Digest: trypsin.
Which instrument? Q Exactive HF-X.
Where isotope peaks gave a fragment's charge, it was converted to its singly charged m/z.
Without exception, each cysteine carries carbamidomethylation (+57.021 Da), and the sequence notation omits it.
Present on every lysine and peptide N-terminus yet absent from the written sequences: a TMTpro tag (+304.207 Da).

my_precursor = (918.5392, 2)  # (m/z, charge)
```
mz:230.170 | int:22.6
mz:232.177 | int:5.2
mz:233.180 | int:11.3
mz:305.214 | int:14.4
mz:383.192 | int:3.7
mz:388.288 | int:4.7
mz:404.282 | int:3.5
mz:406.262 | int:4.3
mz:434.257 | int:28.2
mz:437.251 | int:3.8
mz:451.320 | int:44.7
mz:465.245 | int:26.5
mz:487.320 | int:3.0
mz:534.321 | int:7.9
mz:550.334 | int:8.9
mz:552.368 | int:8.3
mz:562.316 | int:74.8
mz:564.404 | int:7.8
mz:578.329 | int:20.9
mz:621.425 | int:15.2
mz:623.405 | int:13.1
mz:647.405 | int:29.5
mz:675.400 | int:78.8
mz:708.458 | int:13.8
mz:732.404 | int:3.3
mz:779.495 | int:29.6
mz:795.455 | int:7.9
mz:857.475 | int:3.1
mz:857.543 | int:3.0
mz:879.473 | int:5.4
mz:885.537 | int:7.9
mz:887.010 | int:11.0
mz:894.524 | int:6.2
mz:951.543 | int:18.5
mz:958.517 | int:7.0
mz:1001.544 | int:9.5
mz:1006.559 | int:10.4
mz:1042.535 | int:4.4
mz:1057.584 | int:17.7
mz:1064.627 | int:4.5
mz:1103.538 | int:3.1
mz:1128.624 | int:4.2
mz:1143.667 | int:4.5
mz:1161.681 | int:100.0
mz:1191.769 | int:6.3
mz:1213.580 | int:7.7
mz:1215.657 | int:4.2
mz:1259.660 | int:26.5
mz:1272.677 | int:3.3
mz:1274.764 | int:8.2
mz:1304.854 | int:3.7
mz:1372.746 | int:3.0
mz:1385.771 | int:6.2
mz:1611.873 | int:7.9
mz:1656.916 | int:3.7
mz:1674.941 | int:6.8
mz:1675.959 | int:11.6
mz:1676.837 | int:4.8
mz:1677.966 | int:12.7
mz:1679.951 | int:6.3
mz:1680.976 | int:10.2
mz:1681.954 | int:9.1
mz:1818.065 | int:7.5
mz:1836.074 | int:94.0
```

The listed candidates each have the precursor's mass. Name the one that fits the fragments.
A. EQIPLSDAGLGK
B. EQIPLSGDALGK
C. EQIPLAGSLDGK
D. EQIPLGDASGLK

D
b and y ions with a match: 12 for A, 12 for B, 10 for C and 19 for D.

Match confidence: almost certain, 99%
What each peak is: [(305.214, "cleaved tag"), (383.192, "internal PLGD"), (406.262, "a1+"), (434.257, "b1+"), (451.320, "y1+"), (534.321, "a2+"), (562.316, "b2+"), (564.404, "y2+"), (621.425, "y3+"), (647.405, "a3+"), (675.400, "b3+"), (708.458, "y4+"), (779.495, "y5+"), (857.543, "a5+"), (885.537, "b5+"), (894.524, "y6+"), (951.543, "y7+"), (1057.584, "b7+"), (1064.627, "y8+"), (1128.624, "b8+"), (1143.667, "y9-H2O+"), (1161.681, "y9+"), (1215.657, "b9+"), (1272.677, "b10+"), (1274.764, "y10+"), (1385.771, "b11+"), (1836.074, "p+")]